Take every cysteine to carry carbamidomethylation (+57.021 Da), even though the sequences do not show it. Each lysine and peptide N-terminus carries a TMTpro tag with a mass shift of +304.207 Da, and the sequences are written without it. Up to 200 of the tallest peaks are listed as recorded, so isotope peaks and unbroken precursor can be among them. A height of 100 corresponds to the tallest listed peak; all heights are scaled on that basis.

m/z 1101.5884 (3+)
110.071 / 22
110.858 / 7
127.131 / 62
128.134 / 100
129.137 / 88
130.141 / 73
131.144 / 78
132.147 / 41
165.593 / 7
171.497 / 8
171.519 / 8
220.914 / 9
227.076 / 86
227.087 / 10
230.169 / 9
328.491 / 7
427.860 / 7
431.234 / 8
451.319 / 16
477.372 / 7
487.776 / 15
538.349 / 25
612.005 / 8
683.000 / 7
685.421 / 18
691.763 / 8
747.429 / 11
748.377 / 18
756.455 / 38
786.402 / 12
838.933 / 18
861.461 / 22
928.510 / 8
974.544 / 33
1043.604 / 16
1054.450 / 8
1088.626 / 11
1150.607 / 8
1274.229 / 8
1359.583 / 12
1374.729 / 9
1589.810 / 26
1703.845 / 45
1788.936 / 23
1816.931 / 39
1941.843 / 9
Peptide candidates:
#1 ADQELLLYSHDNIICGITSVAFSK	90%
Modified residues: only the fixed ones
Error: -2.4 ppm
Annotation:
y(1)	451.32
y(2)	538.35
y(3)	685.42
y(4)	756.46
y(7)	1043.60
b(4)	748.38
b(5)	861.46
b(6)	974.54
b(11)	1589.81
b(12)	1703.85
b(13)	1816.93
b(11)-18^2	786.40
a(13)	1788.94
immonium H	110.07
tag reporter	127.13
tag reporter	128.13
tag reporter	129.14
tag reporter	130.14
tag reporter	131.14
tag reporter	132.15

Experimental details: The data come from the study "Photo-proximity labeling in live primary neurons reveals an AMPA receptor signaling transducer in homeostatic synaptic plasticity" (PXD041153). Derived from Rattus norvegicus. Recorded for this sample: material: primary neurons. Digest: trypsin. The spectra were recorded on Orbitrap Exploris 480. Note that fragments of known charge are reported as if singly charged.